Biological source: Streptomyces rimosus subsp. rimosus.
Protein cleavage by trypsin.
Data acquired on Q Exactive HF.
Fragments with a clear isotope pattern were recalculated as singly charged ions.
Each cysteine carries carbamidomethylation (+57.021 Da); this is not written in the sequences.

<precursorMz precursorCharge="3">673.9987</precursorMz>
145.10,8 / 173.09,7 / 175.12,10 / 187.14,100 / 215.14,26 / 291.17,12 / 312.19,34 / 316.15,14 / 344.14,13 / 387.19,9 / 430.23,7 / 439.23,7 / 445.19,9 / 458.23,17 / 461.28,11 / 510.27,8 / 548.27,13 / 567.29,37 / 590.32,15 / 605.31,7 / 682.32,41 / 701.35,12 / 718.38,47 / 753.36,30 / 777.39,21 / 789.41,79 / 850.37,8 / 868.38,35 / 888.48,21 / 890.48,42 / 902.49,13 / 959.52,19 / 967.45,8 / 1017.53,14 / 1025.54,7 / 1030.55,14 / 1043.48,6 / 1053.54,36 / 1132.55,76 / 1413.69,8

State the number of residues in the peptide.
Number of residues: 19.

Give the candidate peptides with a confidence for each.
TAIGPHAELYVDAN(+0.98)GAYTR [secure, 99%]

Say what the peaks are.
mz,ion
890.48,b9
682.32,y6
567.29,y5
1053.54,b10
868.38,y8
753.36,y7
777.39,b8
175.12,y1
850.37,y8-H2O
145.10,a2
510.27,y4
967.45,y9
173.09,b2
439.23,y3
1025.54,a10

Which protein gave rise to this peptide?
Mandelate racemase (mdlA, A0ABY3YWK1), residues 183 to 201.